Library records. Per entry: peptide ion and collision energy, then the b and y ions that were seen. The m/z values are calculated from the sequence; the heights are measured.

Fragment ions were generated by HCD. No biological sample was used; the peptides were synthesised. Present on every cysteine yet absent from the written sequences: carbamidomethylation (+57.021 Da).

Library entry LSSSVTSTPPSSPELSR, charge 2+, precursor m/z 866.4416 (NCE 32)
175.1190|1% y1+
201.1234|4% b2+
262.1510|1% y2+
288.1554|2% b3+
375.1874|3% b4+
375.2350|2% y3+
436.7273|1% y8++
474.2558|1% b5+
485.2536|9% y9++
575.3035|2% b6+
601.3304|6% y5+
662.3356|1% b7+
688.3624|3% y6+
763.3832|1% b8+
775.3945|2% y7+
872.4472|8% y8+
969.5000|100% y9+
1070.5476|15% y10+
1157.5797|18% y11+
1228.6056|1% b13+
1258.6273|28% y12+
1357.6958|3% y13+
1444.7278|1% y14+
1531.7599|1% y15+

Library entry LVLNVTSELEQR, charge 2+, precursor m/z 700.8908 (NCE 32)
175.1190|11% y1+
213.1598|64% b2+
303.1775|18% y2+
326.2438|7% b3+
431.7169|1% y7++
432.2201|8% y3+
440.2867|13% b4+
481.2511|1% y8++
538.2725|1% y9++
539.3552|6% b5+
545.3042|16% y4+
640.4028|1% b6+
674.3468|17% y5+
761.3788|41% y6+
862.4265|100% y7+
961.4949|34% y8+
1075.5378|48% y9+
1188.6219|41% y10+
1287.6903|1% y11+

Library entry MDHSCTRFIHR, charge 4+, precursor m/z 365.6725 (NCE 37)
156.5926|5% y2++
175.1190|100% y1+
312.1779|28% y2+
364.7194|3% y5++
405.2051|3% y9+++
415.2432|8% y6++
425.2619|10% y3+
495.2585|9% y7++
538.7745|28% y8++
572.3303|14% y4+

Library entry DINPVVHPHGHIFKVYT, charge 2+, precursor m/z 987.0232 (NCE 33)
120.0655|2% y1+
229.1183|61% b2+
283.1288|12% y2+
343.1612|100% b3+
440.2140|60% b4+
510.2922|37% y4+
539.2824|66% b5+
599.8220|5% y10++
602.3045|44% b11++
638.3508|44% b6+
657.3607|16% y5+
658.8466|30% b12++
717.8857|5% y12++
732.3807|26% b13++
775.4097|63% b7+
796.4282|55% b14++
815.9463|25% y14++
845.9625|53% b15++
872.4625|6% b8+
872.9677|8% y15++
927.4941|31% b16++
964.5251|15% y8+
1009.5214|9% b9+
1066.5428|6% b10+
1101.5840|19% y9+
1198.6367|57% y10+
1203.6018|31% b11+
1316.6858|19% b12+
1335.6957|10% y11+
1434.7640|8% y12+
1463.7543|6% b13+

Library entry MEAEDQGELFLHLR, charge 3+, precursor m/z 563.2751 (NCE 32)
175.1190|34% y1+
213.1346|8% y3++
261.0904|96% b2+
269.6766|6% y4++
288.2030|38% y2+
332.1275|23% b3+
343.2108|14% y5++
399.7529|12% y6++
425.2619|90% y3+
461.1701|5% b4+
464.2742|3% y7++
492.7849|16% y8++
538.3460|83% y4+
556.8142|20% y9++
576.1970|5% b5+
614.3276|36% y10++
678.8489|22% y11++
685.4144|100% y5+
704.2556|2% b6+
714.3675|56% y12++
761.2770|3% b7+
778.8888|20% y13++
798.4985|69% y6+
890.3196|6% b8+
927.5411|25% y7+
984.5625|82% y8+
1112.6211|15% y9+
1227.6481|19% y10+
1356.6907|3% y11+

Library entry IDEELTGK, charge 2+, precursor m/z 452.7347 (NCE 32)
147.1128|9% y1+
204.1343|19% y2+
229.1183|20% b2+
305.1819|44% y3+
358.1609|2% b3+
418.2660|19% y4+
487.2035|9% b4+
547.3086|15% y5+
676.3512|39% y6+
791.3781|100% y7+

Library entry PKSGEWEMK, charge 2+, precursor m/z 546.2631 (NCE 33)
147.1128|48% y1+
226.1550|35% b2+
278.1533|28% y2+
313.1870|2% b3+
407.1959|9% y3+
407.6901|2% b7++
497.7368|19% y8++
593.2752|15% y4+
685.3304|6% b6+
722.3178|2% y5+
779.3392|17% y6+
814.3730|12% b7+
866.3713|100% y7+
994.4662|29% y8+

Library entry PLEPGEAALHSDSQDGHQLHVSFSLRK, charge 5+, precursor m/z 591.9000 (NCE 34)
147.1128|17% y1+
211.1441|100% b2+
303.2139|3% y2+
325.1908|8% y8+++
325.7029|4% y5++
340.1867|63% b3+
369.2189|9% y6++
416.2980|5% y3+
418.7531|13% y7++
451.2580|6% y11+++
470.2651|13% y12+++
487.2825|9% y8++
494.2609|7% b5+
503.3300|25% y4+
580.3043|9% y15+++
607.8538|8% y10++
618.6466|5% y16+++
623.3035|19% b6+
623.9503|7% b18+++
647.6573|6% y17+++
650.3984|40% y5+
676.3833|15% y11++
693.3436|31% y18+++
694.3406|24% b7+
704.8940|20% y12++
731.0383|9% y19+++
737.4304|88% y6+
754.7173|8% y20+++
762.4075|19% y13++
765.3777|11% b8+
778.3964|20% y21+++
836.4988|29% y7+
840.4177|27% y23+++
869.9528|16% y15++
872.7686|14% y24+++
927.4663|8% y16++
970.9823|19% y17++
973.5578|18% y8+
1039.5117|7% y18++
1086.6418|10% y9+

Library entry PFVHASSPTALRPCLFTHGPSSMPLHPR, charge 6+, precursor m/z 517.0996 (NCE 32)
137.0817|2% y3+++
175.1190|39% y1+
205.1190|14% y3++
241.1315|50% b4++
245.1284|23% b2+
272.1717|100% y2+
276.6501|24% b5++
310.1874|43% y5++
320.1661|30% b6++
341.1798|19% y9+++
344.1969|13% b3+
363.6821|11% b7++
375.7076|4% y6++
405.8732|5% y11+++
409.2306|66% y3+
412.2085|10% b8++
419.2236|5% y7++
439.5558|4% y12+++
462.7323|11% b9++
462.7396|11% y8++
481.2558|34% b4+
511.2660|28% y9++
522.3147|30% y4+
526.2733|6% y14+++
539.7767|22% y10++
552.2929|23% b5+
608.3062|14% y11++
611.9678|6% y16+++
619.3674|100% y5+
628.3259|20% b17+++
639.3250|10% b6+
725.3703|14% b20+++
725.3752|14% y19+++
726.3569|19% b7+
750.4080|9% y6+
754.3810|10% b21+++
759.0577|17% y20+++
761.3852|13% b14++
783.3917|9% b22+++
791.4087|14% y21+++
817.9272|9% b15++
820.4193|7% y22+++
837.4399|11% y7+
924.4574|7% b9+
924.4720|7% y8+
1021.5248|9% y9+
1078.5463|9% y10+

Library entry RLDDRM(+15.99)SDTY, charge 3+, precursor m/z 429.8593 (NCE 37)
182.0812|100% y1+
270.1924|10% b2+
283.1288|7% y2+
328.6774|48% b5++
385.2194|61% b3+
402.1951|14% b6++
445.7111|8% b7++
500.2463|50% b4+
503.2245|94% b8++
553.7484|2% b9++
656.3475|3% b5+

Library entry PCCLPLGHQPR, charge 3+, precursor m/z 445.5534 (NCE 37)
175.1190|32% y1+
258.0907|30% b2+
269.1483|16% y4++
272.1717|47% y2+
297.6590|8% y5++
354.2010|7% y6++
400.2303|27% y3+
402.7274|20% y7++
418.1213|64% b3+
459.2694|2% y8++
531.2054|58% b4+
537.2892|24% y4+
594.3107|94% y5+
628.2582|3% b5+
707.3947|37% y6+
798.3637|2% b7+
804.4475|100% y7+
917.5316|8% y8+

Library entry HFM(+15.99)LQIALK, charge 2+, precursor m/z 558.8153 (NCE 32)
147.1128|98% y1+
260.1969|68% y2+
285.1346|93% b2+
331.2340|41% y3+
337.1600|62% b5++
393.7020|27% b6++
429.2206|15% b7++
432.1700|14% b3+
444.3181|13% y4+
490.2859|5% y8++
545.2541|21% b4+
572.3766|5% y5+
673.3126|100% b5+
685.4607|28% y6+
786.3967|59% b6+
832.4961|49% y7+
857.4338|93% b7+
970.5179|22% b8+
979.5645|58% y8+

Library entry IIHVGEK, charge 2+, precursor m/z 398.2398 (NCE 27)
147.1128|11% y1+
227.1754|13% b2+
276.1554|3% y2+
285.1557|62% y5++
333.1768|21% y3+
341.6978|23% y6++
364.2343|14% b3+
432.2453|27% y4+
463.3027|3% b4+
520.3242|1% b5+
569.3042|100% y5+
649.3668|4% b6+
682.3882|30% y6+